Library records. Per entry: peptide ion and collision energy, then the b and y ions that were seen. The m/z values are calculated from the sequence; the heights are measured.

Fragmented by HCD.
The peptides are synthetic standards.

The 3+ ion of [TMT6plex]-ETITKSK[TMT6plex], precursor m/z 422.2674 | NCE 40
359.213 | 49 [b1]; 376.276 | 37 [y1]; 460.260 | 100 [b2]; 463.308 | 52 [y2]; 573.345 | 19 [b3]; 591.403 | 14 [y3]; 674.392 | 8 [b4]; 692.450 | 12 [y4]

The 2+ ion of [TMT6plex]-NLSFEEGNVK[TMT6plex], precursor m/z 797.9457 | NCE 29
344.213 | 84 [b1]; 376.276 | 96 [y1]; 457.297 | 96 [b2]; 475.344 | 36 [y2]; 544.329 | 60 [b3]; 589.387 | 12 [y3]; 646.409 | 89 [y4]; 691.398 | 36 [b4]; 775.451 | 86 [y5]; 820.440 | 69 [b5]
904.494 | 56 [y6]; 949.483 | 66 [b6]; 1006.504 | 11 [b7]; 1051.562 | 47 [y7]; 1120.547 | 44 [b8]; 1138.594 | 100 [y8]; 1219.616 | 63 [b9]; 1251.678 | 48 [y9]

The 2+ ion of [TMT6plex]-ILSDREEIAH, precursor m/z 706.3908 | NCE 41
156.077 | 100 [y1]; 227.114 | 26 [y2]; 340.198 | 3 [y3]; 343.254 | 37 [b1]; 407.753 | 9 [b5²⁺]; 456.338 | 23 [b2]; 469.241 | 2 [y4]; 472.274 | 4 [b6²⁺]; 536.795 | 26 [b7²⁺]; 543.370 | 12 [b3]
593.337 | 7 [b8²⁺]; 598.283 | 2 [y5]; 628.856 | 4 [b9²⁺]; 658.397 | 34 [b4]; 754.384 | 20 [y6]; 869.411 | 3 [y7]; 956.443 | 6 [y8]; 1069.527 | 9 [y9]; 1072.584 | 14 [b7]; 1185.668 | 3 [b8]

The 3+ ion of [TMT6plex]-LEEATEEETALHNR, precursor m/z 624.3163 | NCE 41
175.119 | 72 [y1]; 213.614 | 17 [y3²⁺]; 270.156 | 8 [y4²⁺]; 289.162 | 30 [y2]; 305.675 | 5 [y5²⁺]; 343.254 | 22 [b1]; 426.221 | 51 [y3]; 472.297 | 44 [b2]; 539.305 | 43 [y4]; 601.339 | 100 [b3]
610.342 | 40 [y5]; 672.377 | 73 [b4]; 711.390 | 42 [y6]; 773.424 | 40 [b5]; 840.432 | 20 [y7]; 902.467 | 29 [b6]; 969.475 | 11 [y8]; 1031.509 | 12 [b7]; 1098.517 | 5 [y9]; 1160.552 | 3 [b8]

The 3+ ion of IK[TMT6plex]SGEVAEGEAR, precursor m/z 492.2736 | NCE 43
175.119 | 48 [y1]; 236.178 | 2 [b2²⁺]; 246.156 | 80 [y2]; 375.199 | 4 [y3]; 432.220 | 72 [y4]; 471.349 | 38 [b2]; 558.381 | 8 [b3]; 561.263 | 53 [y5]; 615.403 | 21 [b4]; 632.300 | 100 [y6]
681.365 | 8 [y11²⁺]; 731.368 | 31 [y7]; 744.445 | 42 [b5]; 860.411 | 4 [y8]; 917.432 | 3 [y9]; 1004.464 | 2 [y10]

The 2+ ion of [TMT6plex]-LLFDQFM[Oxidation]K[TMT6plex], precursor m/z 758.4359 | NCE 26
343.254 | 44 [b1]; 376.276 | 14 [y1]; 456.338 | 35 [b2]; 523.311 | 10 [y2]; 587.312 | 3 [y7²⁺]; 603.407 | 24 [b3]; 670.380 | 9 [y3]; 718.434 | 100 [b4]; 798.438 | 65 [y4]; 846.492 | 11 [b5]
913.465 | 21 [y5]; 993.561 | 9 [b6]; 1060.533 | 26 [y6]; 1140.596 | 6 [b7]; 1173.618 | 27 [y7]

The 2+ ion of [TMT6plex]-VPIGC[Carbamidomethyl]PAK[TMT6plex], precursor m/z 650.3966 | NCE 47
329.239 | 100 [b1]; 376.276 | 87 [y1]; 426.291 | 10 [b2]; 447.313 | 22 [y2]; 539.375 | 5 [b3]; 544.366 | 91 [y3]; 596.397 | 4 [b4]; 704.396 | 10 [y4]; 756.428 | 2 [b5]; 761.418 | 19 [y5]
874.502 | 5 [y6]; 971.555 | 9 [y7]

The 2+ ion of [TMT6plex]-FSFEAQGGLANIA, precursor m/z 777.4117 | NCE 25
203.139 | 24 [y2]; 317.182 | 16 [y3]; 388.219 | 8 [y4]; 611.339 | 12 [b3]; 740.382 | 24 [b4]; 811.419 | 44 [b5]; 939.477 | 60 [b6]; 996.499 | 28 [b7]; 1053.520 | 100 [b8]; 1166.604 | 40 [b9]
1237.641 | 44 [b10]; 1351.684 | 28 [b11]